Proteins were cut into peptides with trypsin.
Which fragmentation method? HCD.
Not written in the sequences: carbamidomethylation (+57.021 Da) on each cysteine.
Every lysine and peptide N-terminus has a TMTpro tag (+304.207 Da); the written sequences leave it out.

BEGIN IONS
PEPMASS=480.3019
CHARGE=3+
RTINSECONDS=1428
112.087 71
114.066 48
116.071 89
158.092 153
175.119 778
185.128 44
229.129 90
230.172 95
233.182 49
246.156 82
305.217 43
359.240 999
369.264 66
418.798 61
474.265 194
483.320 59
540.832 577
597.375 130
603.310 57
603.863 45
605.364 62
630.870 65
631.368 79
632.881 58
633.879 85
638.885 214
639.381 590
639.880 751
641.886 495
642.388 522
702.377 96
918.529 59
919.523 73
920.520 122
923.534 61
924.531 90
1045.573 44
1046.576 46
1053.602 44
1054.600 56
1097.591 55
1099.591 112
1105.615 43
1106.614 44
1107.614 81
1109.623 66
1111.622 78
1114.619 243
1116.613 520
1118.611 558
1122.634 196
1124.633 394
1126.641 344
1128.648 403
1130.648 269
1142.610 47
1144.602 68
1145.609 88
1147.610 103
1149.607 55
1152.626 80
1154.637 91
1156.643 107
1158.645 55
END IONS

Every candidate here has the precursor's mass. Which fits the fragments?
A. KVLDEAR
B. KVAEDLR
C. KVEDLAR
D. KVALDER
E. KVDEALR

C. Series b and y, matched ions: 8 for A, 6 for B, 12 for C, 6 for D and 8 for E.

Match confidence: confident
Peak annotations: 112.09 -> immonium R-NH3, 158.09 -> y1-NH3, 175.12 -> y1, 229.13 -> y2-NH3, 246.16 -> y2, 305.22 -> cleaved tag, 359.24 -> y3, 369.26 -> b1 2+, 418.80 -> b2 2+, 474.27 -> y4, 483.32 -> b3 2+, 540.83 -> b4 2+, 597.38 -> b5 2+, 603.31 -> y5, 632.88 -> b6 2+, 702.38 -> y6